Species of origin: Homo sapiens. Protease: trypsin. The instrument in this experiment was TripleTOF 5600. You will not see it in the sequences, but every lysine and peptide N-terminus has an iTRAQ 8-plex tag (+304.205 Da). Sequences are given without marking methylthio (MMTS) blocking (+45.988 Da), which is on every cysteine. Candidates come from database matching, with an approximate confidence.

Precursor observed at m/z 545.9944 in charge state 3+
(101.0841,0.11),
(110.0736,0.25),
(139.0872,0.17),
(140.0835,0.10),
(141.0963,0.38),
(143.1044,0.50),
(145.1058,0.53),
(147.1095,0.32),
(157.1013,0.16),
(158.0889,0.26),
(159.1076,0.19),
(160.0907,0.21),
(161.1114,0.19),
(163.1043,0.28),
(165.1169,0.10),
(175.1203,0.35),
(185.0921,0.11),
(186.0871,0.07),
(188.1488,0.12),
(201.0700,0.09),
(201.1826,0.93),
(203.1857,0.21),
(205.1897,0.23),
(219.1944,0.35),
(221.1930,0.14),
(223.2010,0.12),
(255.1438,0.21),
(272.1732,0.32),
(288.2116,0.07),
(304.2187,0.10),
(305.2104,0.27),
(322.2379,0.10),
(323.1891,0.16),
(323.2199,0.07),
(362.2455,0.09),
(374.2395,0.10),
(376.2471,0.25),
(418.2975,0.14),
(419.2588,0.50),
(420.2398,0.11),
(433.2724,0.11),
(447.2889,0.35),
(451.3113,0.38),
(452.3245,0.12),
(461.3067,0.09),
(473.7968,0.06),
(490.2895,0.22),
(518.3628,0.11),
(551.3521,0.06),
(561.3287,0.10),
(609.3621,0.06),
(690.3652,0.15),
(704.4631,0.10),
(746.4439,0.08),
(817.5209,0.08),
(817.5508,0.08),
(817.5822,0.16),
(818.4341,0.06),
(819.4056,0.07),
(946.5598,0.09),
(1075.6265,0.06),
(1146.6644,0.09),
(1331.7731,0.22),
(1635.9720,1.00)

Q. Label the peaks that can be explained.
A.
175.1203 → y1 +R
272.1732 → y2 +P
704.4631 → y3 +K
817.5508 → y4 +L
473.7968 → y5++ +E
1075.6265 → y6 +E
1146.6644 → y7 +A
609.3621 → y8++ +A
419.2588 → b1 +N
490.2895 → b2 +A
561.3287 → b3 +A
690.3652 → b4 +E
819.4056 → b5 +E
158.0889 → y1-NH3
255.1438 → y2-NH3
305.2104 → whole tag

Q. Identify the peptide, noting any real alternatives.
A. NAAEELKPR
Estimated confidence: confident
Also possible: none

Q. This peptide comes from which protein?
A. mRNA export factor RAE1 (RAE1, P78406), residues 357 to 365.